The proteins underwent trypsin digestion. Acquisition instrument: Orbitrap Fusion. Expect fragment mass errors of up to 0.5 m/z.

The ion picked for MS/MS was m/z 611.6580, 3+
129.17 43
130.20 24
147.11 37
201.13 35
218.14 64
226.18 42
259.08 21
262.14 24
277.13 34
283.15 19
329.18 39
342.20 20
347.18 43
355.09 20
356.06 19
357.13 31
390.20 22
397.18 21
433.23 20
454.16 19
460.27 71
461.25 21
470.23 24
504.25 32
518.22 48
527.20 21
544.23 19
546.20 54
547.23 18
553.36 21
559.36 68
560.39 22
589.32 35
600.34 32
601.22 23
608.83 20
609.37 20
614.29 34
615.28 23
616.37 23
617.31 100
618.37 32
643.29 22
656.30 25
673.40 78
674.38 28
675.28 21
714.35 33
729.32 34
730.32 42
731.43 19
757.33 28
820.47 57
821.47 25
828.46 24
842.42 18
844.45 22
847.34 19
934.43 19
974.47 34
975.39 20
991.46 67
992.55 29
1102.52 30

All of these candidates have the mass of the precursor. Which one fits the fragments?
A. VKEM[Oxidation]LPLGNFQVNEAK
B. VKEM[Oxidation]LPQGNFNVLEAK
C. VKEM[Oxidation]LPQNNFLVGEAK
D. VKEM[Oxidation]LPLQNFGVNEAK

VKEM[Oxidation]LPQGNFNVLEAK, candidate B. How many b and y ions match? 10 for A, 15 for B, 13 for C and 10 for D.

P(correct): 0.99
Peak labels: 129.17 y1-H2O, 147.11 y1, 218.14 y2, 329.18 a3, 347.18 y3, 357.13 b3, 460.27 y4, 461.25 y4 isotope, 504.25 b4, 559.36 y5, 608.83 y11 2+, 617.31 b5, 618.37 b5 isotope, 656.30 y6-NH3 or y12-H2O 2+, 673.40 y6, 674.38 y6 isotope, 714.35 b6, 820.47 y7, 821.47 y7 isotope, 842.42 b7, 934.43 y8, 991.46 y9, 992.55 y9 isotope